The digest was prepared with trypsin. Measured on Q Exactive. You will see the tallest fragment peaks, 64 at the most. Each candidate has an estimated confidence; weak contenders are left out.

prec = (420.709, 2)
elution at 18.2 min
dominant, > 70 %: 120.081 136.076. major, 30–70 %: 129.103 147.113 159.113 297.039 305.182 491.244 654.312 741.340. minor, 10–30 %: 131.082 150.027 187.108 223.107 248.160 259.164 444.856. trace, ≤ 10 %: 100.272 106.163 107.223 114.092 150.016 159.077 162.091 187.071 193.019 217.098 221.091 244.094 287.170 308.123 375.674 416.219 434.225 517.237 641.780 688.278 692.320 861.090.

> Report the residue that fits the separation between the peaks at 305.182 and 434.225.
Spacing 129.043 -> glutamate (E), residue mass 129.043.

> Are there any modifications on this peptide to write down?
None.

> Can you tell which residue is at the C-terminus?
It is lysine (K).

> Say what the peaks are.
129.103: y1-H2O; 131.082: internal GT-CO; 136.076: Y immonium; 147.113: y1; 159.077: internal GT; 159.113: a2; 187.071: internal GE; 187.108: b2; 221.091: internal YG; 244.094: internal GEG; 248.160: y2; 287.170: y3-H2O; 305.182: y3; 308.123: internal SYG; 416.219: y4-H2O; 434.225: y4; 491.244: y5; 654.312: y6; 741.340: y7

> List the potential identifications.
{"VSYGEGTK": "secure"}

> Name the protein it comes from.
Flavin-dependent thymidylate synthase (thyX, A0AAE6IWR5, Treponema phagedenis), residues 43 to 50; number of other genes with the same peptide: 1.

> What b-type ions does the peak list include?
b2.

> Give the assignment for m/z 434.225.
Ion: y4. m/z: 434.225. Corresponds to the last 4 residues (EGTK), charge 1+.

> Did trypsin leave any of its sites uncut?
No site was missed.